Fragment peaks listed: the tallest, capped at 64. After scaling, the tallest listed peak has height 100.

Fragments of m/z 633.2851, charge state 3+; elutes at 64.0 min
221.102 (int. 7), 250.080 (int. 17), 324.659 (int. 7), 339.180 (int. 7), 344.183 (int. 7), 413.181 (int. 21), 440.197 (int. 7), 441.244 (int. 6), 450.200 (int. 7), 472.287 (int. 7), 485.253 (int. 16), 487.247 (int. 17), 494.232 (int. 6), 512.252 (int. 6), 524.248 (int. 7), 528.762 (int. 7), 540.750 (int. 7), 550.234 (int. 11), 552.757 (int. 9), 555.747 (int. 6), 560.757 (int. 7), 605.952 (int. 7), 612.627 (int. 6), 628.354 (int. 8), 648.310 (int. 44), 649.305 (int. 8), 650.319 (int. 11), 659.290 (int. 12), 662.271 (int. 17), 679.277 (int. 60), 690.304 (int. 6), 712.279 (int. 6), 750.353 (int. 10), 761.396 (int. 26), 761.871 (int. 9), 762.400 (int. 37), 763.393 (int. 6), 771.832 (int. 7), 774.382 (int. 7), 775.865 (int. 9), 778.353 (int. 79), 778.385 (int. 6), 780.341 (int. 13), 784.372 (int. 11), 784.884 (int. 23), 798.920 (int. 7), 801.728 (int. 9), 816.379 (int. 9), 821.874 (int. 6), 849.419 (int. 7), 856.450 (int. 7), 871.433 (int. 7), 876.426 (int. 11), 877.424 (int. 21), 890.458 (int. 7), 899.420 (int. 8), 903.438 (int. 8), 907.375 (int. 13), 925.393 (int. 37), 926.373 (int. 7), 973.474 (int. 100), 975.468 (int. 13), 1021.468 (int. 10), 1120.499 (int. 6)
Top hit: EHPWEVM[Oxidation]PDLYFYR
Probability correct: 99%
Mods: oxidation on M7; Calculated mass: 1896.8505 Da; Mass error: -9.0 ppm; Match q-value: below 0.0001; Order taken from the database: E1-H2, P3-W4, F12-R14
Marked peaks:
m/z 485.253: y3
m/z 648.310: y4
m/z 324.659: y4++
m/z 761.396: y5
m/z 876.426: y6
m/z 973.474: y7
m/z 487.247: y7++
m/z 1120.499: y8
m/z 560.757: y8++
m/z 816.379: y12++
m/z 550.234: b4
m/z 679.277: b5
m/z 778.353: b6
m/z 925.393: b7
m/z 528.762: y8-CH4SO++
m/z 907.375: b7-H2O
m/z 771.832: b12-H2O++
m/z 750.353: a6
m/z 413.181: internal-PWE
m/z 512.252: internal-PWEV

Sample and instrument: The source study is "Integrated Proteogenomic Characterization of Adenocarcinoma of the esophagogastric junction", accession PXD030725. Sample from Homo sapiens. Tissue ground under liquid nitrogen, lysed, TCA precipitated, trypsin digested; phosphopeptides enriched by IMAC; nanoElute reversed-phase gradient, timsTOF Pro in PASEF mode. The sample: material: esophagogastric junction tissue. Cleavage enzyme: trypsin.